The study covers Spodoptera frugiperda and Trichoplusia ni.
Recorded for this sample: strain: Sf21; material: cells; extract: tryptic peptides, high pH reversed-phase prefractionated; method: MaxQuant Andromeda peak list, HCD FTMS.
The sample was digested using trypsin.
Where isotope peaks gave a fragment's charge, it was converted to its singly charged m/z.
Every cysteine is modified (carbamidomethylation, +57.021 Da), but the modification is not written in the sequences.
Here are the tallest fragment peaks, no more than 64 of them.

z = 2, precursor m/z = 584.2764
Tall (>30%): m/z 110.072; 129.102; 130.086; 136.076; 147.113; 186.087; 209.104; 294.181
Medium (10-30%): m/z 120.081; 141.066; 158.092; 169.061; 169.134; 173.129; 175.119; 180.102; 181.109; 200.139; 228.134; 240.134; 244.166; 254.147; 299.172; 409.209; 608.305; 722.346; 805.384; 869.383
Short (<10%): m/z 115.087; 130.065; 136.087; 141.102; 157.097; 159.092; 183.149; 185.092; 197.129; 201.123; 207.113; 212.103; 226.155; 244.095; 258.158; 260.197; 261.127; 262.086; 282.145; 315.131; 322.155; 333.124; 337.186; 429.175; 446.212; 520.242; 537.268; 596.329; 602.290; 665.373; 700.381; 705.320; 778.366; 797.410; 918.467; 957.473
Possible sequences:
* ANIM[Oxidation]NAQDFK (0.99)
Modified residues: oxidation on M4 | Calculated mass: 1166.5390 Da | Intensity explained: 51% | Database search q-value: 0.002 | Precursor neutral mass: 1166.538 Da | Residues the ladder does not order: A1-N2
What each peak is:
147.113  y1 +K
294.181  y2 +F
409.209  y3 +D
537.268  y4 +Q
608.305  y5 +A
722.346  y6 +N
869.383  y7 +M[Oxidation]
186.087  b2 +AN
299.172  b3 +I
446.212  b4 +M[Oxidation]
129.102  y1-18
130.086  y1-17
520.242  y4-17
705.320  y6-17
805.384  y7-64
918.467  y8-64
169.061  b2-17
282.145  b3-17
158.092  a2
315.131  internal AQD
333.124  internal M[Oxidation]NA
429.175  internal NAQD
120.081  F immonium